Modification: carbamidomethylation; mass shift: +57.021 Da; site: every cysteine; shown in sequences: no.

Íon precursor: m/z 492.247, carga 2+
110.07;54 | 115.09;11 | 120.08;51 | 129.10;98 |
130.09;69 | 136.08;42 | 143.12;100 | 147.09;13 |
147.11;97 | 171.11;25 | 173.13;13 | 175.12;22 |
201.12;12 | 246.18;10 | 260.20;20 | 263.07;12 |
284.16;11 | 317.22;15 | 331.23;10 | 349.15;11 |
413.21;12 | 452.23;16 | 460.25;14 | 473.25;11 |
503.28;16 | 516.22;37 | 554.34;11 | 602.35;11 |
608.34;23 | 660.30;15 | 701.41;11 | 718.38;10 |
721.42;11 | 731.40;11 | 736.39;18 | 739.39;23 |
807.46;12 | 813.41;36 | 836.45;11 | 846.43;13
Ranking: {"M(ox)DINYAIK": "99%"}
Mods: oxidation on M1
Chemical formula: C43H70N10O14S
Backbone bonds with an ion: 6 of 7
Fragment ions: y1 at 147.11; y2 at 260.20; y3 at 331.23; y5 at 608.34; y6 at 721.42; y7 at 836.45; b2 at 263.07; y1-H2O at 129.10; y1-NH3 at 130.09; b6-CH4SO at 660.30; precursor-CH4SO++ at 460.25; int(NYA) at 349.15; immonium Y at 136.08
Looks chimeric with: RPM(ox)DPQEVADGLK, 3+, precursor 491.25. Ions: y3 at 317.22; y5 at 503.28; b4 at 516.22; y6 at 602.35; y7 at 731.40

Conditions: Cleavage enzyme: trypsin. Spectra were acquired by HCD fragmentation; the instrument was Orbitrap Exploris 480.